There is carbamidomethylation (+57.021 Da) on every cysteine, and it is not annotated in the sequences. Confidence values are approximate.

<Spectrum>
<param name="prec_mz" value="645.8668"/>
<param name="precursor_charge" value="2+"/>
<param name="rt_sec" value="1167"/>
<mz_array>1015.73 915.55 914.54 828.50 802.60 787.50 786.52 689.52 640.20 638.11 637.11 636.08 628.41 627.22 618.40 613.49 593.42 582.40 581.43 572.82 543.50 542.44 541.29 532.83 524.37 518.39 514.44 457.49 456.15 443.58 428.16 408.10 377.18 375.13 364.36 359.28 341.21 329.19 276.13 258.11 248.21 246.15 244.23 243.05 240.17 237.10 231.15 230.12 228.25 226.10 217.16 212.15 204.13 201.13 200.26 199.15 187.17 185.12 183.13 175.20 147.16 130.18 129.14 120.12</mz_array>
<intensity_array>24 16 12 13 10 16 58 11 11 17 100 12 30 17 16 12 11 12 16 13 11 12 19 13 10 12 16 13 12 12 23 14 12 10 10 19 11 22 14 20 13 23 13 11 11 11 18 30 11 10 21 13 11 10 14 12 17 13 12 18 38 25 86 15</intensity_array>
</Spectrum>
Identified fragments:
147.16 → y1
246.15 → y2
359.28 → y3
618.40 → y5
689.52 → y6
786.52 → y7
914.54 → y8
1015.73 → y9
276.13 → b2
377.18 → b3
129.14 → y1-H2O
228.25 → y2-H2O
258.11 → b2-H2O
248.21 → a2
637.11 → prec-H2O(2+)
120.12 → imm. F
787.50 → y7 iso1
Proposed peptide: QFTKPACVIVK, probability 0.99
Chemical formula: C59H99N15O15S
Calculated monoisotopic mass: 1289.7166 Da
Explained intensity: 42%
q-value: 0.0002
Neutral mass: 1289.719 Da
Order not fixed by the main ion series: Q1-F2, C7-V8

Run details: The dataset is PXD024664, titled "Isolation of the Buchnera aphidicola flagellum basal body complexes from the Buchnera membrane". The sample is from Buchnera aphidicola str. APS (Acyrthosiphon pisum). Experimental condition: strain: APS (symbiont of Acyrthosiphon pisum); material: Buchnera cells isolated from pea aphids; host: Acyrthosiphon pisum line LSR1, 4th instar. Proteins were digested with trypsin. Spectra were acquired on Orbitrap Fusion. Fragment tolerance: 0.5 m/z.